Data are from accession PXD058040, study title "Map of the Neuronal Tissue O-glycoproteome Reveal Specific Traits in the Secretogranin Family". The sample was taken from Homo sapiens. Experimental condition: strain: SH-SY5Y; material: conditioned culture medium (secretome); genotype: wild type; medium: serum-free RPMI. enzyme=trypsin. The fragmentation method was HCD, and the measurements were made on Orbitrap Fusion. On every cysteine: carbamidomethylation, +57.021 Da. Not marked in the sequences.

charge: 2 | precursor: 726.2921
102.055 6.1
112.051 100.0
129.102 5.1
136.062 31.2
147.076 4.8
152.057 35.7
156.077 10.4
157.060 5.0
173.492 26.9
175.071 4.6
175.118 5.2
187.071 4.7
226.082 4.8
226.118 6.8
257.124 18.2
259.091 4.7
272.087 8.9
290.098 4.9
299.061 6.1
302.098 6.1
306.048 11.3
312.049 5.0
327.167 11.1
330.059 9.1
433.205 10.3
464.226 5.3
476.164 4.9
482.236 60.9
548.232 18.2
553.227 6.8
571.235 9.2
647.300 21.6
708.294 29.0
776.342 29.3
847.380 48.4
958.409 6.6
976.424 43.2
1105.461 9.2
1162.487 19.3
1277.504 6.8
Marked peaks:
y1 +R	175.12
y3 +EE	433.21
y4 +D	548.23
y5 +V	647.30
y6 +E	776.34
y7 +A	847.38
y8 +E	976.42
y9 +E	1105.46
y10 +G	1162.49
y11 +D	1277.50
b2 +SS	175.07
b3 +D	290.10
b5 +GE	476.16
y8-H2O	958.41
b2-H2O	157.06
b3-H2O	272.09
a2	147.08
int(DGE)	302.10
immonium E	102.06
Putative peptide: SSDGEEAEVDEER
Assignment confidence: confident, 99%
Other contenders: none in contention
PTMs: none; Formula: C55H86N16O30; Precursor error: +0.0 ppm; Cleavages seen: 10 of 12; Source protein: Transcription elongation factor SPT5 (SUPT5H, O00267); Residues: 18-30; Species: Homo sapiens; Observed mass: 1450.570 Da; Order not fixed by the main ion series: none